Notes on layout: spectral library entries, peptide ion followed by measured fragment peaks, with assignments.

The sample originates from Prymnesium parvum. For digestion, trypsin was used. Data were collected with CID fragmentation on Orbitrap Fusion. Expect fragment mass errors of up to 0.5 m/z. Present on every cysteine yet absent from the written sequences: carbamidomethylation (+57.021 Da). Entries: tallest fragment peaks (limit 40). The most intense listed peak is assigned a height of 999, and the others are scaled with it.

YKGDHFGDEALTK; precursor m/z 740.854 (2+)
mz[281.01] = 213
mz[432.23] = 103
mz[434.16] = 106
mz[459.21] = 121
mz[464.25] = 216 [b4]
mz[561.40] = 157 [y5]
mz[589.47] = 95
mz[595.23] = 150
mz[601.07] = 152
mz[617.36] = 121 [b11^2]
mz[618.39] = 191
mz[636.08] = 96
mz[684.33] = 92
mz[687.31] = 101
mz[688.81] = 153
mz[695.60] = 103
mz[699.87] = 131
mz[708.85] = 271
mz[709.24] = 424
mz[713.75] = 104
mz[714.52] = 154
mz[723.35] = 719
mz[724.58] = 101
mz[724.91] = 97
mz[729.73] = 103
mz[731.96] = 999 [p-H2O^2]
mz[732.49] = 181
mz[733.45] = 116 [y7]
mz[830.17] = 143
mz[866.52] = 91
mz[880.65] = 108
mz[920.44] = 238 [b8]
mz[1017.49] = 241 [y9]
mz[1189.64] = 273 [y11]
mz[1190.93] = 92
mz[1230.34] = 101
mz[1231.53] = 98
mz[1233.65] = 208 [b11]
mz[1334.63] = 173 [b12]
mz[1335.53] = 120 [b12 iso1]
ID confidence: high

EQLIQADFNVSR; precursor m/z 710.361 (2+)
mz[258.12] = 110 [b2]
mz[353.11] = 448 [b3-H2O]
mz[398.16] = 113
mz[438.26] = 203
mz[466.27] = 362 [b4-H2O]
mz[475.24] = 218 [y4]
mz[511.10] = 121
mz[570.27] = 242
mz[589.30] = 137
mz[622.46] = 123 [y5]
mz[634.78] = 113
mz[646.30] = 343 [y11^2]
mz[647.33] = 122
mz[665.36] = 113 [b6-H2O]
mz[683.39] = 140 [b6]
mz[684.94] = 162
mz[685.34] = 152
mz[687.76] = 168
mz[692.23] = 148
mz[698.23] = 296
mz[700.80] = 285
mz[701.30] = 383 [p-H2O^2]
mz[737.39] = 239 [y6]
mz[759.47] = 137
mz[786.34] = 225
mz[800.81] = 169
mz[806.45] = 299
mz[808.40] = 462 [y7]
mz[841.97] = 232
mz[849.41] = 215
mz[850.40] = 156
mz[888.39] = 120
mz[936.41] = 999 [y8]
mz[957.08] = 115
mz[957.51] = 160
mz[979.46] = 280
mz[1049.61] = 210 [y9]
mz[1062.56] = 185
mz[1076.68] = 111
mz[1162.69] = 143 [y10]
ID confidence: high